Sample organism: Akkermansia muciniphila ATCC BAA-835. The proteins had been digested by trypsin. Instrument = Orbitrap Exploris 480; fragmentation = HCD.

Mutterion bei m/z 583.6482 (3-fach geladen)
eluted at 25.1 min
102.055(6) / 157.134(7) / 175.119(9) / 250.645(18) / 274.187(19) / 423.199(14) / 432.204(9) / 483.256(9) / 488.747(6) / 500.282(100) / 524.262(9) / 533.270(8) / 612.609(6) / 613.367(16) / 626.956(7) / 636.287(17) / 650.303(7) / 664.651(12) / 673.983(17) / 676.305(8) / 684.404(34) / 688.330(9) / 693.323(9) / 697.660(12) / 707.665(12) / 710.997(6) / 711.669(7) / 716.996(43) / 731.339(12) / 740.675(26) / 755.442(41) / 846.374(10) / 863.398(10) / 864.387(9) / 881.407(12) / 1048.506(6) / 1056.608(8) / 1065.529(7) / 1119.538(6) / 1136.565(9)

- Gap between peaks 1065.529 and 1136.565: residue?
  For a gap of 71.036, the match is alanine (A), with residue mass 71.037.

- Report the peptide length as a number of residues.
  Length: 16 residues.

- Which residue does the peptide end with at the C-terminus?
  It is arginine (R).

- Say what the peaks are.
  y1 at 175.119 | y2 at 274.187 | y4 at 500.282 | y4++ at 250.645 | y5 at 613.367 | y6 at 684.404 | y7 at 755.442 | y10 at 1056.608 | b8 at 881.407 | b10 at 1065.529 | b10++ at 533.270 | b11 at 1136.565 | y4-NH3 at 483.256 | b6-NH3 at 676.305 | b8-H2O at 863.398 | b8-NH3 at 864.387 | b8-H2O++ at 432.204 | b9-H2O++ at 488.747 | b10-NH3 at 1048.506 | b10-H2O++ at 524.262 | b11-NH3 at 1119.538 | immonium E at 102.055

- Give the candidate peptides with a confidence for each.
  QVNDHVSTIAAIPEVR (prob. 0.99)